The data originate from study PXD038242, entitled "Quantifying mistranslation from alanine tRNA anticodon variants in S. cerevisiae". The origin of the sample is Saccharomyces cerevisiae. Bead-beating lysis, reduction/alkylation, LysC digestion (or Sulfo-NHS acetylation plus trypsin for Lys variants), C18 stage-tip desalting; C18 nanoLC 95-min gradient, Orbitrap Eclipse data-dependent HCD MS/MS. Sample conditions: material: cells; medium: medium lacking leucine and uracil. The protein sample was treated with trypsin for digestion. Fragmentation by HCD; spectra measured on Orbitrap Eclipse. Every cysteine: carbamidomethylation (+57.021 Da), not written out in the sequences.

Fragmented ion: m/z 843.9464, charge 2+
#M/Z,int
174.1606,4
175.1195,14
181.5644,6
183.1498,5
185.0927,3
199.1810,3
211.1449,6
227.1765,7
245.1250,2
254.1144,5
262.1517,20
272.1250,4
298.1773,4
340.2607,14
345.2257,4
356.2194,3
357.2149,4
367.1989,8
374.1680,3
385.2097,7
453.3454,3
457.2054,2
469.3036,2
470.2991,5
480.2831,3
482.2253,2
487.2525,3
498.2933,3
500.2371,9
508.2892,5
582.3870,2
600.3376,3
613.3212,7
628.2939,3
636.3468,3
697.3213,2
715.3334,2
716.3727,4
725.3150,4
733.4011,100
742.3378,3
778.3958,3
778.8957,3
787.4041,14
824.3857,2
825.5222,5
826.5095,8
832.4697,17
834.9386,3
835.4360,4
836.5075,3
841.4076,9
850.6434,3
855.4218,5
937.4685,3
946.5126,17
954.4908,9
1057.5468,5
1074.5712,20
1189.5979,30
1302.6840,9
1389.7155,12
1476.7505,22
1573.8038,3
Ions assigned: y1 = 175.1195, a2 = 183.1498, internal-PS = 185.0927, b2 = 211.1449, internal-PSS-H2O = 254.1144, internal-PSS = 272.1250, b3 = 298.1773, y2 = 345.2257, a4 = 357.2149, b4-H2O = 367.1989, b4 = 385.2097, internal-DQNV = 457.2054, a5 = 470.2991, b5-H2O = 480.2831, b5 = 498.2933, internal-PSSLD = 500.2371, y3 = 508.2892, b6 = 613.3212, internal-PSSLDQ = 628.2939, y4 = 636.3468, y5-NH3 = 716.3727, y5 = 733.4011, y13-H2O²⁺ = 778.3958, y13-NH3²⁺ = 778.8957, y13²⁺ = 787.4041, y6 = 832.4697, p-H2O²⁺ = 834.9386, p-NH3²⁺ = 835.4360, b8 = 855.4218, b9-NH3 = 937.4685, y7 = 946.5126, b9 = 954.4908, y8-NH3 = 1057.5468, y8 = 1074.5712, y9 = 1189.5979, y10 = 1302.6840, y11 = 1389.7155, y12 = 1476.7505, y13 = 1573.8038
ID: LPSSLDQNVPQYK[+42.0106]R
Estimated confidence: very high
PTMs: acetylation on K13; Molecular formula: C74H119N21O24; Calculated monoisotopic mass: 1685.8737 Da; Explained intensity: 76%; Cleavages seen: 13 of 13; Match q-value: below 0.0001; Organism: Saccharomyces cerevisiae; Stretches of unproven order: none